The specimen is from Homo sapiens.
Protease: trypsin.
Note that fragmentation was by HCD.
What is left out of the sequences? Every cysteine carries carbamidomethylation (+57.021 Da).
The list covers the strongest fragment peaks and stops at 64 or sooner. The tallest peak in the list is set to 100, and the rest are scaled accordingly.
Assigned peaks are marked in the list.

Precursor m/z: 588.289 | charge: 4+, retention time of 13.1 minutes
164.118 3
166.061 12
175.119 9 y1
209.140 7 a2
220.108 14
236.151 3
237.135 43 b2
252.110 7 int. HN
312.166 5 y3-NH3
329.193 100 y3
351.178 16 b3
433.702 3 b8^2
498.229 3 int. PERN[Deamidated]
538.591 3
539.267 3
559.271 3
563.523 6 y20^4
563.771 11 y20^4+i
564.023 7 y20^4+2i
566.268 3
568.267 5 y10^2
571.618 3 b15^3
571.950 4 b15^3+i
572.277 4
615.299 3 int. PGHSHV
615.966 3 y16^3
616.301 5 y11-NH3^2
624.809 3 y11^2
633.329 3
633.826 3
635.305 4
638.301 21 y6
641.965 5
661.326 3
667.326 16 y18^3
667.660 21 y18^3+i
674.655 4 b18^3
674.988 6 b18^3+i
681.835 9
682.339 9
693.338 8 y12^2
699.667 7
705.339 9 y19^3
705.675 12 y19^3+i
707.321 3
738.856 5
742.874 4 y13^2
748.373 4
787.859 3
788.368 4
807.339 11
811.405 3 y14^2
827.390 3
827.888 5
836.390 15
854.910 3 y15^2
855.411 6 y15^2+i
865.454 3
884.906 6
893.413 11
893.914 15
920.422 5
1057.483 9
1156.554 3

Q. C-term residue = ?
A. Arginine, written R.

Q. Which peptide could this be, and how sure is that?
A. VHNPGHSHVHLPERN[Deamidated]GHDPGR (confidence 99%)